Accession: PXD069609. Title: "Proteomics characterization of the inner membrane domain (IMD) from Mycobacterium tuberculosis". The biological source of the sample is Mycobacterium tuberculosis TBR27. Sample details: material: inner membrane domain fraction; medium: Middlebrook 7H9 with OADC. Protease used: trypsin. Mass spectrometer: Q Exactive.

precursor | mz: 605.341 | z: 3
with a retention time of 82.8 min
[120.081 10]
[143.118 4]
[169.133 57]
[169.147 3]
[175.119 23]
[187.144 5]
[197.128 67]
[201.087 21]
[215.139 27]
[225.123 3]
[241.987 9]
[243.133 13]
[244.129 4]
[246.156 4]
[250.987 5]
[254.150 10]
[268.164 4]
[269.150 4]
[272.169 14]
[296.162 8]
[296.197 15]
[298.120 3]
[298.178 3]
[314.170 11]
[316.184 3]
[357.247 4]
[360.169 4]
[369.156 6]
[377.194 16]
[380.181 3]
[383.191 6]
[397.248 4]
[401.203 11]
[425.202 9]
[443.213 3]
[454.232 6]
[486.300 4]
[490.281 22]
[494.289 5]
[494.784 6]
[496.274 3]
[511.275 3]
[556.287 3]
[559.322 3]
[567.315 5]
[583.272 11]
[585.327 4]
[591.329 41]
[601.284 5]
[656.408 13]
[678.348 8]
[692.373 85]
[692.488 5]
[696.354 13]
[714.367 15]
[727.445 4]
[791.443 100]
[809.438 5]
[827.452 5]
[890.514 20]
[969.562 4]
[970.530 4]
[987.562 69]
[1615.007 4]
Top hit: ELAELTGIPVVTTLMAR (99%)
Modifications: none
Molecular formula: C80H140N20O25S
Calculated monoisotopic mass: 1813.0019 Da
Intensity explained: 81%
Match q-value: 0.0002
Protein: Acetolactate synthase large subunit IlvB1 (ilvB1, P9WG41)
Location: 260-276
Taxon: Mycobacterium tuberculosis
Observed mass: 1813.001 Da
Residues the ladder does not order: E1-L2, T6-G7
Ion assignments:
y7 791.443
y6 692.373
y9 987.562
internal PV 197.128
internal PV-28 169.133
y5 591.329
a2 215.139
y1 175.119
y4 490.281
internal AE 201.087
y8 890.514
y3 377.194
internal PVV 296.197
b7 714.367
b7-18 696.354
b2 243.133
b3 314.170
internal ELTG 401.203
b4-18 425.202
y5^2 296.162
y9^2 M+1 494.784
b8 827.452
y9^2 494.289
b8-18 809.438
internal GIP 268.164
y9-17 970.530
y2 246.156
y3-17 360.169
internal PVVT 397.248
y9-18 969.562
b2-18 225.123
internal TTL 316.184
b5 556.287
internal TTL-18 298.178
b4 443.213